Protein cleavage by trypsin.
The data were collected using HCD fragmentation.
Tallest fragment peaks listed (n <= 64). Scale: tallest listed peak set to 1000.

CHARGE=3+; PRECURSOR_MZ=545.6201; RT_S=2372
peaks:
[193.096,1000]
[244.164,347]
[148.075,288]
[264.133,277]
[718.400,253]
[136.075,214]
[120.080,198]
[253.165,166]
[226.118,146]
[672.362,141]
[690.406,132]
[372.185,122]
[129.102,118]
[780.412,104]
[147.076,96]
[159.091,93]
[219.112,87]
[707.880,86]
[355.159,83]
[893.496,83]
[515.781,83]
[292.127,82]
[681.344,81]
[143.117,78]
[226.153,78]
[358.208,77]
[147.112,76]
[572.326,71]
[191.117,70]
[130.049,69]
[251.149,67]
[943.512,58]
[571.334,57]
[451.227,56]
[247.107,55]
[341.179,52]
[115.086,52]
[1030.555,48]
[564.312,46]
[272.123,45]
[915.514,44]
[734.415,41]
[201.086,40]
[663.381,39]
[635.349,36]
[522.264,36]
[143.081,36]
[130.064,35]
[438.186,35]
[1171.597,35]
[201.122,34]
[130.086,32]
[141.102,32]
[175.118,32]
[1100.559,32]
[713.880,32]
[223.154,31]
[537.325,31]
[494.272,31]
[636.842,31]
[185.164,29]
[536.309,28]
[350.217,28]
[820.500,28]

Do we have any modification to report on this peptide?
Affirmative: carbamidomethylation on the N-terminus.

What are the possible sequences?
1. (cam)-YAAELHLVHWNPK: 0.85

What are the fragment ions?
AA-CO internal 115.09
y1-H2O 129.10
y1-NH3 130.09
Imm-Y 136.08
AA internal 143.08
y1 147.11
Imm-W 159.09
a1 193.10
AE internal 201.09
LH-CO internal 223.15
y2-H2O 226.15
y2 244.16
LH internal 251.15
a2 264.13
AAE internal 272.12
b2 292.13
y5(2+) 341.18
HLV internal 350.22
y3 358.21
HWN internal 438.19
AELH internal 451.23
y8(2+) 515.78
y9(2+) 572.33
y10(2+) 636.84
y11(2+) 672.36
y5 681.34
y12(2+) 707.88
y6 780.41
y7 893.50
y8 1030.56

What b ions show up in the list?
b2.

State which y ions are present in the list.
y1, y2, y3, y5, y6, y7, y8, y9, y10, y11 and y12.

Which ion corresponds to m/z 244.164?
The ion at m/z 244.164 is y2, corresponding to the last 2 residues (PK), charge 1+.